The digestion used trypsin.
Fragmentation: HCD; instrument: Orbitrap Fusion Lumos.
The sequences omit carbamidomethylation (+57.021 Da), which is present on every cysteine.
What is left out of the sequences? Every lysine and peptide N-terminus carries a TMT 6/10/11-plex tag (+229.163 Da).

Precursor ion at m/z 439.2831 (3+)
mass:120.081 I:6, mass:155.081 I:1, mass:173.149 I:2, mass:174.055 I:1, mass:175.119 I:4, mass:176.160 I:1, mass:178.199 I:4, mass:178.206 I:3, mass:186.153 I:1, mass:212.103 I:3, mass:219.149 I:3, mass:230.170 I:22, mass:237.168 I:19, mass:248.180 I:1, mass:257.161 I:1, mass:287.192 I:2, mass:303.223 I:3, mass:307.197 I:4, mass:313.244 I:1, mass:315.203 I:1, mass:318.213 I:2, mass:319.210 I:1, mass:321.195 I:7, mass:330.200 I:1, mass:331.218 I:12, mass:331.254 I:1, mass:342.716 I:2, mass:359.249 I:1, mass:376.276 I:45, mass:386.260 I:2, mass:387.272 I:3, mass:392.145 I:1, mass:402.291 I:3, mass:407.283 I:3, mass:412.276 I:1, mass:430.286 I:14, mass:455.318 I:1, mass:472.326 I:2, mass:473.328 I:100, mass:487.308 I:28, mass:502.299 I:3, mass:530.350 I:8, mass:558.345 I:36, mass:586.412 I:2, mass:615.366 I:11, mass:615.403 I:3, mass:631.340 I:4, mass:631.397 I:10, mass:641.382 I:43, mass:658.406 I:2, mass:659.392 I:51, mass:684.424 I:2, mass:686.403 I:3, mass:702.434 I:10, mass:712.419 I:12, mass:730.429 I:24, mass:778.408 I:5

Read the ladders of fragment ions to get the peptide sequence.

In neutral form, the 3+ precursor at m/z 439.2831 has a mass of 1314.827 Da.

y series, read from the C-terminus, beginning at water plus a proton (19.018):
y1 376.276: +357.258 = K(+229.16)
y2 473.328: +97.052 = P
y3 586.412: +113.084 = L/I
Gap from the last y ion to MH+: 729.42 = a gap (residues unknown)

b-ion ladder, read starting at the N-terminus, from a single proton (1.007):
b1 331.218: +330.211 = T with the terminal +229.16
b2 430.286: +99.068 = V
b3 487.308: +57.022 = G
b4 558.345: +71.037 = A
b5 659.392: +101.047 = T
b6 730.429: +71.037 = A
Interval from the last b ion to the full peptide (MH+ less H2O): 567.40 = a gap (residues unknown)

The match is TVGATALPK (calculated mass 1314.828 Da). Note that the steps do not separate L from I.

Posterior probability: 99%
Peak labels:
230.170: cleaved tag
237.168: y2++
303.223: a1
331.218: b1
359.249: y1-NH3
376.276: y1
402.291: a2
412.276: b2-H2O
430.286: b2
455.318: y2-H2O
473.328: y2
487.308: b3
530.350: a4
558.345: b4
586.412: y3
631.397: a5
641.382: b5-H2O
659.392: b5
702.434: a6
712.419: b6-H2O
730.429: b6